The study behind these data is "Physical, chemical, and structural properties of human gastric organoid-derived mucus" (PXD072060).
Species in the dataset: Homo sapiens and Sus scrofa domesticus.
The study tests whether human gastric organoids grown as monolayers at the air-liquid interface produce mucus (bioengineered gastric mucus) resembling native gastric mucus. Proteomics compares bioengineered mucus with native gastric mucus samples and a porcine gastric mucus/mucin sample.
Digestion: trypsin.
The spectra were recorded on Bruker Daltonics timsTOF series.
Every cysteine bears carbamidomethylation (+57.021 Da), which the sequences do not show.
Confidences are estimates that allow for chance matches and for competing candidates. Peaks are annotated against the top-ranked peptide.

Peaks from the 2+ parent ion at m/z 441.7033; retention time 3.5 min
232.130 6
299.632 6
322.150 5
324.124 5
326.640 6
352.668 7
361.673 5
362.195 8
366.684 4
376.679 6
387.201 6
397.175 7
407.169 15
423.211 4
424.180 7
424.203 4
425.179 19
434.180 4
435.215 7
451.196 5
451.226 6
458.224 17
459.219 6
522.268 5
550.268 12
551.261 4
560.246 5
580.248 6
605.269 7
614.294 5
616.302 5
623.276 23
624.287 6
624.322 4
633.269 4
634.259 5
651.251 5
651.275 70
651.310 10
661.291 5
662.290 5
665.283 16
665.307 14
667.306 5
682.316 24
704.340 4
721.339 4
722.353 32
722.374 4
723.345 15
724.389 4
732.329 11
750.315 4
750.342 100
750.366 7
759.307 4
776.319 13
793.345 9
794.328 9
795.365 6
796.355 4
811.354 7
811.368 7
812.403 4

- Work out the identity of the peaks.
  232.130 (y2); 322.150 (int SHP); 397.175 (y7-H2O++); 407.169 (b4-H2O); 425.179 (b4); 451.196 (int ESHP); 458.224 (y4); 623.276 (a6); 633.269 (b6-H2O); 651.275 (b6); 665.283 (y6-NH3); 682.316 (y6); 732.329 (b7-H2O); 750.342 (b7); 793.345 (y7-H2O); 794.328 (y7-NH3); 811.354 (y7)

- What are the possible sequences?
  AESHPEVN
ID confidence: 98%